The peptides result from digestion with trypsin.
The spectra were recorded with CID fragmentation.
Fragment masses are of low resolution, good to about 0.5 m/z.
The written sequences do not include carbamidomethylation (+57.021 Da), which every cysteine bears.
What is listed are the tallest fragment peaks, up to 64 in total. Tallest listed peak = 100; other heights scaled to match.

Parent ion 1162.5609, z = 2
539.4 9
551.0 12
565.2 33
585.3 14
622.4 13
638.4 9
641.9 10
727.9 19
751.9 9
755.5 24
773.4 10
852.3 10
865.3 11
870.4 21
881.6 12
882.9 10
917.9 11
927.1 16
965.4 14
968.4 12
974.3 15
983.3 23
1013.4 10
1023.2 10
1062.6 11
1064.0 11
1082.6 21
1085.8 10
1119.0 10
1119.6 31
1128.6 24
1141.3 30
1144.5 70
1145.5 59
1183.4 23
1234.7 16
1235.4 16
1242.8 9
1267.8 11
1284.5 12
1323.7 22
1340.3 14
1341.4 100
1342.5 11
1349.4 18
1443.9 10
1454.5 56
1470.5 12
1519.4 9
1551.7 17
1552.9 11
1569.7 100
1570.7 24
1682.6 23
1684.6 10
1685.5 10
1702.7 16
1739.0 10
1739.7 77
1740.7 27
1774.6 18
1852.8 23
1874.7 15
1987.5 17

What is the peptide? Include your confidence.
VTGDVIGIDLGTTNSCVATMDGK
How sure: 0.99

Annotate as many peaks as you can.
551.0 (y5+), 585.3 (b6+), 622.4 (y6+), 727.9 (y14++), 755.5 (b8+), 852.3 (b9-H2O+), 870.4 (b9+), 927.1 (y18++), 965.4 (b10-H2O+), 968.4 (y9+), 983.3 (b10+), 1062.6 (y21++), 1082.6 (y10+), 1141.3 (b12+), 1183.4 (y11+), 1284.5 (y12+), 1341.4 (y13+), 1342.5 (y13+ M+1), 1454.5 (y14+), 1569.7 (y15+), 1570.7 (y15+ M+1), 1682.6 (y16+), 1684.6 (b17-H2O+), 1685.5 (b17-H2O+ M+1), 1702.7 (b17+), 1739.7 (y17+), 1740.7 (y17+ M+1), 1852.8 (y18+), 1874.7 (b19+)

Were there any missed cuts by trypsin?
None.